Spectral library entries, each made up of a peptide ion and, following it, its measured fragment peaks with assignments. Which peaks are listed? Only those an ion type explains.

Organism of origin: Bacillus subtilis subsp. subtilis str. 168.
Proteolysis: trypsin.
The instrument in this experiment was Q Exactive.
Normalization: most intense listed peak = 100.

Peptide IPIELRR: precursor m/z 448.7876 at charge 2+
#1 112.0871 ... 3% imm R-NH3
#2 157.1084 ... 2% y1-H2O
#3 175.1190 ... 22% y1
#4 183.1492 ... 12% a2
#5 211.1438 ... 10% b2
#6 340.1858 ... 2% int(PIE)
#7 343.7190 ... 1% y5 2+
#8 383.2387 ... 1% y6-H2O 2+
#9 427.2789 ... 1% y3-NH3
#10 439.7829 ... 2% p-H2O 2+
#11 444.3033 ... 4% y3
#12 453.2723 ... 2% b4
#13 556.3226 ... 5% y4-NH3
#14 573.3474 ... 5% y4
#15 609.3685 ... 2% int(PIELR)
#16 669.4086 ... 3% y5-NH3
#17 686.4317 ... 5% y5
#18 722.4554 ... 4% b6
#19 766.4591 ... 15% y6-NH3
#20 783.4829 ... 86% y6
#21 896.5674 ... 100% p
ID confidence: very high, 99%

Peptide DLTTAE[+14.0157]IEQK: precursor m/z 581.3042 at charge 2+
#1 102.0552 ... 7% imm E
#2 129.1024 ... 17% y1-H2O
#3 130.0861 ... 11% y1-NH3
#4 147.1125 ... 13% y1
#5 201.1232 ... 100% a2
#6 229.1173 ... 28% b2
#7 258.1442 ... 13% y2-NH3
#8 275.1707 ... 9% y2
#9 312.1520 ... 5% b3-H2O
#10 386.2044 ... 8% y3-H2O
#11 404.2134 ... 5% y3
#12 517.2977 ... 6% y4
#13 660.3483 ... 5% y5
#14 731.3939 ... 11% y6
#15 832.4302 ... 18% y7
#16 933.4878 ... 14% y8
ID confidence: high, 90%

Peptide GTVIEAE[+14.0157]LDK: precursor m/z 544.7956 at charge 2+
#1 102.0552 ... 8% imm E
#2 129.1025 ... 51% y1-H2O
#3 130.0866 ... 26% y1-NH3
#4 131.0816 ... 25% a2
#5 141.0664 ... 20% b2-H2O
#6 147.1129 ... 58% y1
#7 159.0772 ... 23% b2
#8 240.1349 ... 93% b3-H2O
#9 258.1452 ... 19% b3
#10 262.1401 ... 38% y2
#11 314.1711 ... 15% int(IEA)
#12 326.1350 ... 16% int(EAE[+14.0157]-H2O)
#13 344.1465 ... 21% int(EAE[+14.0157])
#14 375.2245 ... 33% y3
#15 457.2287 ... 11% int(IEAE[+14.0157])
#16 518.2808 ... 18% y4
#17 589.3214 ... 46% y5
#18 700.3508 ... 10% y6-H2O
#19 718.3650 ... 100% y6
#20 831.4473 ... 77% y7
#21 930.5146 ... 15% y8
ID confidence: high, 90%